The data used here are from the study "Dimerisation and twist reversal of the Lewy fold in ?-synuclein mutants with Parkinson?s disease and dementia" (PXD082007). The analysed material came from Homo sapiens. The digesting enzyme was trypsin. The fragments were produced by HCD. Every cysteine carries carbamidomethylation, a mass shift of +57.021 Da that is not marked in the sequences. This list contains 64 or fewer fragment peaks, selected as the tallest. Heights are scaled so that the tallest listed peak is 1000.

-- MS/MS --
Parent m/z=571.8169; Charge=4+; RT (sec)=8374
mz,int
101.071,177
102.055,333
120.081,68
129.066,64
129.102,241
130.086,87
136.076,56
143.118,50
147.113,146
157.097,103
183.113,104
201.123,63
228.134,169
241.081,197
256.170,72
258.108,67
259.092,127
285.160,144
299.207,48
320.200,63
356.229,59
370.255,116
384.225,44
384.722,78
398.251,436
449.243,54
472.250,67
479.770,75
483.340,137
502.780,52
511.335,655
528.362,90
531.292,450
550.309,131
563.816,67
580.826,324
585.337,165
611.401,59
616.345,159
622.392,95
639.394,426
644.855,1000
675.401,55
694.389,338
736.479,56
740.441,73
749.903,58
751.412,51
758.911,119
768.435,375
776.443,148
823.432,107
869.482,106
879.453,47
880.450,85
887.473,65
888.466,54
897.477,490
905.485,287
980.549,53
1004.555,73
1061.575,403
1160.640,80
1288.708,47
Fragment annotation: y(1) (147.113) | y(5) (675.401) | y(6) (776.443) | y(7) (905.485) | y(8) (1004.555) | y(8)^2 (502.780) | y(9) (1061.575) | y(9)^2 (531.292) | y(10) (1160.640) | y(10)^2 (580.826) | y(11)^2 (616.345) | y(12) (1288.708) | y(12)^2 (644.855) | y(13)^2 (694.389) | y(14)^2 (758.911) | y(15)^2 (823.432) | b(3) (398.251) | b(4) (511.335) | b(4)^2 (256.170) | b(5) (639.394) | b(5)^2 (320.200) | b(6) (768.435) | b(6)^2 (384.722) | b(7) (897.477) | b(7)^2 (449.243) | y(1)-H2O (129.102) | y(1)-NH3 (130.086) | y(7)-NH3 (888.466) | y(14)-H2O^2 (749.903) | b(6)-NH3 (751.412) | b(7)-NH3 (880.450) | a(3) (370.255) | a(4) (483.340) | a(5) (611.401) | a(6) (740.441) | a(7) (869.482) | GA internal (129.066) | VG internal (157.097) | VGA internal (228.134) | EE-H2O internal (241.081) | QE internal (258.108) | EE internal (259.092) | immonium Q (101.071) | immonium E (102.055)
Call: RQLLQEEVGAVGVETMRQLK 99%
Modified residues: none | Molecular formula: C97H170N30O31S | Share of listed intensity explained: 85% | Backbone bonds with an ion: 14 of 19 | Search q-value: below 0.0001 | Protein match: Probable D-lactate dehydrogenase, mitochondrial (LDHD, Q86WU2) | Position in protein: 473-492 | Neutral mass: 2283.238 Da | Residues whose order the peaks leave open: R1-L3, M16-L19